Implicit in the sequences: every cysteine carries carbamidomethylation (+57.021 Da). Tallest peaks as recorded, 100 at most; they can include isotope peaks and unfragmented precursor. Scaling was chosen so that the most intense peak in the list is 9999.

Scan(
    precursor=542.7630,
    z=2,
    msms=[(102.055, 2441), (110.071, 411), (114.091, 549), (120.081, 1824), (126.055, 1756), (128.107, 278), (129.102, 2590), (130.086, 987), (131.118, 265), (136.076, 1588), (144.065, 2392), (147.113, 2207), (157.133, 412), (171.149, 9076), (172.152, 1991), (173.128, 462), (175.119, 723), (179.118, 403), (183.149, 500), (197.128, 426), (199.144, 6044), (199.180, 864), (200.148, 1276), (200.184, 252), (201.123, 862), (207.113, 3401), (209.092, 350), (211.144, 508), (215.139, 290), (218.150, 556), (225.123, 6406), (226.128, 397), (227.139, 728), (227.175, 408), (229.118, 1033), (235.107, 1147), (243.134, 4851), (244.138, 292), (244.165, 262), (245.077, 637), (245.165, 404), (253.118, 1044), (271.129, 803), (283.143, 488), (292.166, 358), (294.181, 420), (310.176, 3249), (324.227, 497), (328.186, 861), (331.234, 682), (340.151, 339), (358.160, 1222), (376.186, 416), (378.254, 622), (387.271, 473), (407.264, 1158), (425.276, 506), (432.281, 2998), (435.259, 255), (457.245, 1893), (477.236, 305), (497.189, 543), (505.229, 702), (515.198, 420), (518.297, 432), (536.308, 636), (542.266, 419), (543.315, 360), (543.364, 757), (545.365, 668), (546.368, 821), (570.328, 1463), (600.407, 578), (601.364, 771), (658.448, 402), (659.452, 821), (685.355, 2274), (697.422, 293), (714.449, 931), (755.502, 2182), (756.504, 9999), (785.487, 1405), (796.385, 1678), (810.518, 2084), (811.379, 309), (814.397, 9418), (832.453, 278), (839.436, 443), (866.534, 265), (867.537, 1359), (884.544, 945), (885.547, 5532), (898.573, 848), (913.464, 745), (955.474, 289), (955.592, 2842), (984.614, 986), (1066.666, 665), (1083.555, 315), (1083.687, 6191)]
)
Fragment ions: y_1 +K 147.113, y_2 +Y 310.176, y_3 +F 457.245, y_4 +L 570.328, y_5 +D 685.355, y_6 +E 814.397, y_7 +V 913.464, b_2 +(+42.01)-EV 271.129, b_4 +ED 515.198, y_1-H2O 129.102, y_1-NH3 130.086, y_2-H2O 292.166, y_6-H2O 796.385, b_2-H2O 253.118, b_4-H2O 497.189, a_1 144.065, a_2 243.134, internal-EDL-H2O 340.151, internal-EDL 358.160, internal-DLF 376.186, internal-EDLF 505.229, imm. E 102.055, imm. F 120.081, imm. Y 136.076, a_2 iso1 244.138
Sequence: (+42.01)-EVEDLFYK [0.85]
Mods: acetylation on the N-terminus
Formula: C51H73N9O17
Calculated monoisotopic mass: 1083.5124 Da
Precursor mass error: -0.9 ppm
Bonds covered: 7 of 7
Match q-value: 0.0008
Order taken from the database: none

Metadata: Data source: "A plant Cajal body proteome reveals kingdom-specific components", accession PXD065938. Sample organism: Nicotiana benthamiana. Conditions of this sample: material: leaf nuclear fractions and isolated Cajal bodies; extract: fluorescence-activated sorted nuclei and particles, crosslink reversed; method: label-free, Orbitrap Exploris 480, top20 HCD; pooled peak list. Proteolysis was carried out with trypsin. Where isotope peaks gave a fragment's charge, it was converted to its singly charged m/z.